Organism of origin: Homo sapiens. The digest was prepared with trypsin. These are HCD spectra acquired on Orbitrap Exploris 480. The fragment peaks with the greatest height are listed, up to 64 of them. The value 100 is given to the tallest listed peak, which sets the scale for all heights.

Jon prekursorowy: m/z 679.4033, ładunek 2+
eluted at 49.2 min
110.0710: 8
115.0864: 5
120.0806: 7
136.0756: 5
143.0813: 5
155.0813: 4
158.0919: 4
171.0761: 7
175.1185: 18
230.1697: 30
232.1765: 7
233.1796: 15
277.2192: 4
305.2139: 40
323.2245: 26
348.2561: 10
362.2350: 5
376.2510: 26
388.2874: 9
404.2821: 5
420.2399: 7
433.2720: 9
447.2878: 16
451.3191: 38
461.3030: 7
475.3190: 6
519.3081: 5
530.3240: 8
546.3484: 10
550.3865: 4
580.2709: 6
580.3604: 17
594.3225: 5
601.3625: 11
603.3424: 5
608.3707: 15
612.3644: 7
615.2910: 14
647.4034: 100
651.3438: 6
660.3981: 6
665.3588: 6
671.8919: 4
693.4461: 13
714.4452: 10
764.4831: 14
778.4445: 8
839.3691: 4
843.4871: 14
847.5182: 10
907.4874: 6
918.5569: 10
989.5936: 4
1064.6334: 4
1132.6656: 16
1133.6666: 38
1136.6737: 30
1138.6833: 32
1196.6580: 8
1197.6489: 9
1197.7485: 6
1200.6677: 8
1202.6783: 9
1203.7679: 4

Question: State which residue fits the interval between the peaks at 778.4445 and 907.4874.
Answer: It works out to 129.0429, which fits glutamate (E) (residue mass 129.0426).

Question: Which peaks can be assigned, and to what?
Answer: 305.2139: whole tag, 348.2561: a1, 376.2510: b1, 447.2878: b2, 451.3191: y1, 530.3240: b3-CH4SO, 580.3604: y2, 594.3225: b3, 601.3625: b4-CH4SO, 647.4034: p-CH4SO^2+, 665.3588: b4, 693.4461: y3, 714.4452: b5-CH4SO, 764.4831: y4, 778.4445: b5, 843.4871: b6-CH4SO, 847.5182: y5-CH4SO, 907.4874: b6, 918.5569: y6-CH4SO

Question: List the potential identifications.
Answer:
1. [TMTpro]-AAM[Oxidation]ALEK[TMTpro], probability 99%